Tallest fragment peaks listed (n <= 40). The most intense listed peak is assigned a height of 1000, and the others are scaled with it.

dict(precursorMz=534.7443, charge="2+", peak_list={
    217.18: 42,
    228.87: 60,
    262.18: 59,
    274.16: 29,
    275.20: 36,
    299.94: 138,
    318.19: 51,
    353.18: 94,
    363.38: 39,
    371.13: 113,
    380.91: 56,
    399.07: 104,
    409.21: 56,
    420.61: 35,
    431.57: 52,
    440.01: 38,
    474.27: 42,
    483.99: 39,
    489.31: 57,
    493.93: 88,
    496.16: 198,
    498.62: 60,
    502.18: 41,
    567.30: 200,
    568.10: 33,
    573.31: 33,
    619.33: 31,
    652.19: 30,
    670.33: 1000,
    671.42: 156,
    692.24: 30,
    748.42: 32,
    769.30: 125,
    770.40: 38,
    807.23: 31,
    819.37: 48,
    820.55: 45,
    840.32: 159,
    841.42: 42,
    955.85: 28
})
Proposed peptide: LDAVCASM(+15.99)SR
Chance of being right: 99%
Modifications: oxidation on M8 | Chemical formula: C41H73N13O16S2 | Theoretical neutral mass: 1067.4740 Da | Matched intensity: 73% | Species: Bacillus subtilis
Interpreted peaks: 262.18 y2 | 409.21 y3 | 496.16 y4 | 567.30 y5 | 670.33 y6 | 769.30 y7 | 840.32 y8 | 420.61 y8^2+ | 299.94 b3 | 399.07 b4 | 502.18 b5 | 573.31 b6 | 807.23 b8 | 652.19 y6-H2O | 371.13 a4 | 474.27 a5 | 568.10 y5 iso1 | 671.42 y6 iso1 | 770.40 y7 iso1 | 841.42 y8 iso1

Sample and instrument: The sample analysed here came from Bacillus subtilis subsp. subtilis str. 168. The sample: strain: 168; material: cells; medium: LB; extract: anti-FLAG affinity pull-down, in-gel tryptic digest. Digestion: trypsin. Mass spectrometer: Q Exactive Plus. Fragment tolerance: 0.5 m/z.